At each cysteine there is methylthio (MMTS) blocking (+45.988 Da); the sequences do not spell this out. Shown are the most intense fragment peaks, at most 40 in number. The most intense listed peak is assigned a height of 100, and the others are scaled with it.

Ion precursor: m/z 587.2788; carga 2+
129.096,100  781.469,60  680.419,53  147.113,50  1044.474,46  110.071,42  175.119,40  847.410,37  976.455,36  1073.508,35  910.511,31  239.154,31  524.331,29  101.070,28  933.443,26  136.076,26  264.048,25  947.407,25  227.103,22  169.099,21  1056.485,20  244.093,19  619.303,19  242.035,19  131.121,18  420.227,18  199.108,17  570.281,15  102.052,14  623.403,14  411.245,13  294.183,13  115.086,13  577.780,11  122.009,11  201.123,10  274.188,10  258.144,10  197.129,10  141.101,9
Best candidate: CNETGVIHVR (confidence 99%)
Modified residues: only the fixed ones; Matched intensity: 32%; Bond coverage: 8 of 9; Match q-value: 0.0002; Source protein: GDP-mannose 4,6-dehydratase (EOD39_7470, A0A444U6S0); Residues: 100-109; Neutral mass: 1172.543 Da
Fragment assignments:
y1	175.119
y2	274.188
y3	411.245
y4	524.331
y5	623.403
y6	680.419
y7	781.469
y8	910.511
b2	264.048
a1	122.009
int. TGV	258.144
H immonium	110.071

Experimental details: The sample material stems from Acipenser baerii. Protein cleavage by trypsin. MS used: Orbitrap Exploris 480.